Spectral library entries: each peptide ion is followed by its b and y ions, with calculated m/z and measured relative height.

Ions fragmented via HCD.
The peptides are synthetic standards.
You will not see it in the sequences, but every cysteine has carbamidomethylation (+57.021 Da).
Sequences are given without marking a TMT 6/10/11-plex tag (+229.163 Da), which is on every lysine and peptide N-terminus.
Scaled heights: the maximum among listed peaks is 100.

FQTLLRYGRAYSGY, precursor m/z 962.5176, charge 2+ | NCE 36
#1 377.239   100 "b(1)"
#2 505.297   78 "b(2)"
#3 606.345   76 "b(3)"
#4 659.849   12 "y(11)^2"
#5 682.904   41 "b(9)^2"
#6 710.373   10 "y(12)^2"
#7 716.336   12 "y(6)"
#8 719.429   74 "b(4)"
#9 773.358   18 "y(7)"
#10 774.402   21 "y(13)^2"
#11 799.954   26 "b(11)^2"
#12 832.513   46 "b(5)"
#13 936.421   44 "y(8)"
#14 988.614   19 "b(6)"
#15 1205.606   11 "y(10)"

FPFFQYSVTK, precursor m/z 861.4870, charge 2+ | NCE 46
#1 376.276   48 "y(1)"
#2 377.239   100 "b(1)"
#3 474.291   17 "b(2)"
#4 477.323   55 "y(2)"
#5 576.392   15 "y(3)"
#6 621.360   28 "b(3)"
#7 663.424   26 "y(4)"
#8 768.428   14 "b(4)"
#9 826.487   15 "y(5)"
#10 896.487   9 "b(5)"
#11 954.546   4 "y(6)"
#12 1059.550   2 "b(6)"
#13 1101.614   2 "y(7)"
#14 1146.582   1 "b(7)"

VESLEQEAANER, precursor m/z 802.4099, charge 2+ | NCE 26
#1 175.119   70 "y(1)"
#2 304.162   9 "y(2)"
#3 329.239   91 "b(1)"
#4 418.204   8 "y(3)"
#5 458.281   70 "b(2)"
#6 489.242   14 "y(4)"
#7 545.313   31 "b(3)"
#8 560.279   80 "y(5)"
#9 658.397   31 "b(4)"
#10 689.321   11 "y(6)"
#11 787.440   69 "b(5)"
#12 817.380   62 "y(7)"
#13 915.498   30 "b(6)"
#14 946.422   36 "y(8)"
#15 1044.541   86 "b(7)"
#16 1059.506   30 "y(9)"
#17 1115.578   37 "b(8)"
#18 1146.539   67 "y(10)"
#19 1186.615   38 "b(9)"
#20 1275.581   100 "y(11)"
#21 1300.658   16 "b(10)"
#22 1429.701   52 "b(11)"

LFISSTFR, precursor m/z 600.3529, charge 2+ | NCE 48
#1 175.119   95 "y(1)"
#2 322.187   18 "y(2)"
#3 343.254   100 "b(1)"
#4 423.235   8 "y(3)"
#5 490.323   100 "b(2)"
#6 510.267   8 "y(4)"
#7 597.299   12 "y(5)"
#8 603.407   33 "b(3)"
#9 690.439   25 "b(4)"
#10 710.383   8 "y(6)"
#11 777.471   8 "b(5)"
#12 857.452   11 "y(7)"
#13 878.518   2 "b(6)"

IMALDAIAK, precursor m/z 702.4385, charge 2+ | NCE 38
#1 343.254   100 "b(1)"
#2 376.276   61 "y(1)"
#3 447.313   60 "y(2)"
#4 474.295   48 "b(2)"
#5 545.332   38 "b(3)"
#6 560.397   16 "y(3)"
#7 631.434   45 "y(4)"
#8 658.416   15 "b(4)"
#9 746.461   18 "y(5)"
#10 773.443   42 "b(5)"
#11 844.480   23 "b(6)"
#12 859.545   12 "y(6)"
#13 930.582   13 "y(7)"
#14 957.564   14 "b(7)"
#15 1028.601   7 "b(8)"
#16 1061.623   20 "y(8)"

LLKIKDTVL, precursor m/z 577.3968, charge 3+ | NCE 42
#1 132.102   7 "y(1)"
#2 231.170   25 "y(2)"
#3 343.254   100 "b(1)"
#4 407.302   46 "b(3)^2"
#5 456.338   46 "b(2)"
#6 463.844   25 "b(4)^2"
#7 637.926   21 "y(7)^2"
#8 694.468   39 "y(8)^2"
#9 699.986   21 "b(6)^2"
#10 750.510   7 "b(7)^2"
#11 804.503   32 "y(5)"
#12 813.596   11 "b(3)"
#13 917.587   21 "y(6)"
#14 926.680   7 "b(4)"

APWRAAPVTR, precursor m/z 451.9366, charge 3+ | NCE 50
#1 175.119   65 "y(1)"
#2 236.648   2 "y(4)^2"
#3 276.167   11 "y(2)"
#4 301.207   100 "b(1)"
#5 370.724   31 "b(4)^2"
#6 375.235   9 "y(3)"
#7 398.260   10 "b(2)"
#8 406.242   10 "b(5)^2"
#9 441.761   7 "b(6)^2"
#10 472.288   20 "y(4)"
#11 490.287   1 "b(7)^2"
#12 527.301   2 "y(9)^2"
#13 543.325   8 "y(5)"
#14 584.339   13 "b(3)"
#15 614.362   16 "y(6)"

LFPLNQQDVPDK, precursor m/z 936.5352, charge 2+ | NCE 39
#1 343.254   100 "b(1)"
#2 376.276   84 "y(1)"
#3 490.323   73 "b(2)"
#4 587.375   8 "b(3)"
#5 588.355   91 "y(3)"
#6 687.424   27 "y(4)"
#7 691.878   1 "y(10)^2"
#8 700.460   9 "b(4)"
#9 765.412   1 "y(11)^2"
#10 802.451   7 "y(5)"
#11 814.502   7 "b(5)"
#12 930.509   4 "y(6)"
#13 942.561   4 "b(6)"
#14 1058.568   2 "y(7)"
#15 1070.620   2 "b(7)"
#16 1172.611   3 "y(8)"
#17 1185.646   13 "b(8)"
#18 1284.715   3 "b(9)"
#19 1285.695   2 "y(9)"
#20 1382.748   3 "y(10)"

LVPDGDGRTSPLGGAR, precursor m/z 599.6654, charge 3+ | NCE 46
#1 175.119   57 "y(1)"
#2 246.156   3 "y(2)"
#3 285.672   5 "y(6)^2"
#4 303.178   4 "y(3)"
#5 343.254   100 "b(1)"
#6 360.199   20 "y(4)"
#7 442.323   66 "b(2)"
#8 457.762   3 "y(9)^2"
#9 473.283   12 "y(5)"
#10 486.273   55 "y(10)^2"
#11 520.290   1 "b(8)^2"
#12 570.336   41 "y(6)"
#13 572.297   19 "y(12)^2"
#14 614.330   7 "b(10)^2"
#15 629.810   5 "y(13)^2"
#16 654.402   13 "b(4)"
#17 657.368   22 "y(7)"
#18 678.337   6 "y(14)^2"
#19 711.424   3 "b(5)"
#20 758.416   25 "y(8)"
#21 811.939   1 "b(15)^2"
#22 826.451   7 "b(6)"
#23 883.472   2 "b(7)"

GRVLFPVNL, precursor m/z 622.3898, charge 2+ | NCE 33
#1 132.102   4 "y(1)"
#2 246.145   44 "y(2)"
#3 328.226   6 "b(4)^2"
#4 345.213   2 "y(3)"
#5 401.760   33 "b(5)^2"
#6 442.266   31 "y(4)"
#7 450.287   63 "b(6)^2"
#8 499.821   71 "b(7)^2"
#9 542.361   2 "b(3)"
#10 556.843   100 "b(8)^2"
#11 589.334   6 "y(5)"
#12 655.445   8 "b(4)"
#13 802.514   19 "b(5)"
#14 998.635   15 "b(7)"
#15 1112.678   2 "b(8)"

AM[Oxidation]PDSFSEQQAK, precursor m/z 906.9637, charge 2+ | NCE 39
#1 301.207   100 "b(1)"
#2 376.276   64 "y(1)"
#3 447.313   50 "y(2)"
#4 448.243   26 "b(2)"
#5 575.371   28 "y(3)"
#6 660.322   8 "b(4)"
#7 683.346   14 "y(10)^2"
#8 703.430   24 "y(4)"
#9 747.354   3 "b(5)"
#10 832.473   11 "y(5)"
#11 894.423   2 "b(6)"
#12 919.505   17 "y(6)"
#13 981.455   2 "b(7)"
#14 1066.573   6 "y(7)"
#15 1110.497   2 "b(8)"
#16 1153.605   18 "y(8)"
#17 1268.632   2 "y(9)"
#18 1365.685   13 "y(10)"

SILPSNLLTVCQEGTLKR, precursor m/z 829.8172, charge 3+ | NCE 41
#1 175.119   25 "y(1)"
#2 317.202   65 "b(1)"
#3 430.286   80 "b(2)"
#4 532.377   4 "y(2)"
#5 543.370   100 "b(3)"
#6 610.835   7 "y(8)^2"
#7 645.461   3 "y(3)"
#8 660.369   8 "y(9)^2"
#9 710.893   5 "y(10)^2"
#10 727.455   15 "b(5)"
#11 767.435   6 "y(11)^2"
#12 803.530   17 "y(5)"
#13 841.498   57 "b(6)"
#14 924.514   3 "y(14)^2"
#15 932.573   6 "y(6)"
#16 954.582   13 "b(7)"
#17 973.041   7 "y(15)^2"
#18 1060.631   5 "y(7)"
#19 1220.662   17 "y(8)"
#20 1319.730   7 "y(9)"
#21 1420.778   12 "y(10)"
#22 1533.862   7 "y(11)"

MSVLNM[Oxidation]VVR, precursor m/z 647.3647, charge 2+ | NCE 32
#1 175.119   100 "y(1)"
#2 361.211   33 "b(1)"
#3 547.311   33 "b(3)"
#4 660.395   33 "b(4)"
#5 774.438   67 "b(5)"